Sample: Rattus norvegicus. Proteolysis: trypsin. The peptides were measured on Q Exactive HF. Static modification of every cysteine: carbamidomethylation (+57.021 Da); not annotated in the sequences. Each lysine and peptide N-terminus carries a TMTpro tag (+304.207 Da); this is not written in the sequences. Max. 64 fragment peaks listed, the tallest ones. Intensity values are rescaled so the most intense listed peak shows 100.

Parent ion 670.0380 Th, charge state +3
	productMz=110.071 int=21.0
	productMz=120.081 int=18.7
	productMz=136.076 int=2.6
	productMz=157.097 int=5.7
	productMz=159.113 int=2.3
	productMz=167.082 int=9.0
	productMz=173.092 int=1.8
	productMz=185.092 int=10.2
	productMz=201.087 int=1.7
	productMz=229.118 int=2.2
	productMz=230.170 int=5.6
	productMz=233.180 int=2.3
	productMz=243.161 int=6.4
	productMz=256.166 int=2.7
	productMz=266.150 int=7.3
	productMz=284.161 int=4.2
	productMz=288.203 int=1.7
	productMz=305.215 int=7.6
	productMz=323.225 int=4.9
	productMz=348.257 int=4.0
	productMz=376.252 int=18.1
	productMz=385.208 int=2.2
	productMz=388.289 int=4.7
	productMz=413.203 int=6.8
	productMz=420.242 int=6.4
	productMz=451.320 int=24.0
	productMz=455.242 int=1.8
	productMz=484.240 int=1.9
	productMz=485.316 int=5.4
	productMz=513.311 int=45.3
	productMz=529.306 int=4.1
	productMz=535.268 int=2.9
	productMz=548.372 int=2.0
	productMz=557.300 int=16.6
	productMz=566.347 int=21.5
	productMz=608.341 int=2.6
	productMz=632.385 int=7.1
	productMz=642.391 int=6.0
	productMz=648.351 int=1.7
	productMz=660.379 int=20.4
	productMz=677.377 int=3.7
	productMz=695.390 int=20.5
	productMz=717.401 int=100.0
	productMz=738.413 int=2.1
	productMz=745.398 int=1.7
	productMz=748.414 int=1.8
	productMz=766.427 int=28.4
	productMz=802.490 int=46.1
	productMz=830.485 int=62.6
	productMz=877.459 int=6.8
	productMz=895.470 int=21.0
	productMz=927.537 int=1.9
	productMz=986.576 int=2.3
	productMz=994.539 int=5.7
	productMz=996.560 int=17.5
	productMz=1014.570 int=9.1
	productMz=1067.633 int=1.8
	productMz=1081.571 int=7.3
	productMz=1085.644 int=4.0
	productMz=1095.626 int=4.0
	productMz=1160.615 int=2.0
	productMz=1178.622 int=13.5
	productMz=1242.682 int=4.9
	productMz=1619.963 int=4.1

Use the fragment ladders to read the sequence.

For precursor m/z 670.0380 and charge 3+: neutral mass 2007.092 Da.

Series: y; read from: C-terminus; start: water plus a proton (19.018):
y1 451.320: +432.302 = K(+304.21)
y2 566.347: +115.027 = D
y3 695.390: +129.043 = E
y4 766.427: +71.037 = A
y5 895.470: +129.043 = E
y6 994.539: +99.069 = V
y7 1081.571: +87.032 = S
y8 1178.622: +97.051 = P
What remains between the final y ion and the whole peptide (MH+)? 829.48 = a stretch of undetermined residues

b fragments, read from the N-terminus, starting with one proton (1.007):
b1 376.252: +375.245 = A with the terminal +304.21
b2 513.311: +137.059 = H
b3 660.379: +147.068 = F
b4 717.401: +57.022 = G
b5 830.485: +113.084 = L/I
b6 927.537: +97.052 = P
b7 1014.570: +87.033 = S
b9 1242.682: +228.112 = a gap that may be D + L/I, or E + V, or M + P (this step gives no order)

Spectrum assigned to AHFGLPSVEAEDK (calc. 2007.092 Da). The mass differences alone cannot distinguish L from I.

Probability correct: 0.99
Ion assignments:
- H immonium, 110.071
- F immonium, 120.081
- internal-PS-28, 157.097
- internal-PS-18, 167.082
- internal-EA-28, 173.092
- internal-PS, 185.092
- internal-EA, 201.087
- internal-VE, 229.118
- internal-PSV-18, 266.150
- internal-PSV, 284.161
- whole tag, 305.215
- a1, 348.257
- b1, 376.252
- internal-PSVE, 413.203
- y1, 451.320
- internal-HFGL, 455.242
- internal-PSVEA, 484.240
- a2, 485.316
- b2, 513.311
- y2, 566.347
- a3, 632.385
- b10-18^2+, 648.351
- b3, 660.379
- y3-18, 677.377
- y3, 695.390
- b4, 717.401
- y4-18, 748.414
- y4, 766.427
- a5, 802.490
- b5, 830.485
- y5-18, 877.459
- y5, 895.470
- b6, 927.537
- a7, 986.576
- y6, 994.539
- b7-18, 996.560
- b7, 1014.570
- y7, 1081.571
- b8-18, 1095.626
- y8-18, 1160.615
- y8, 1178.622
- b9, 1242.682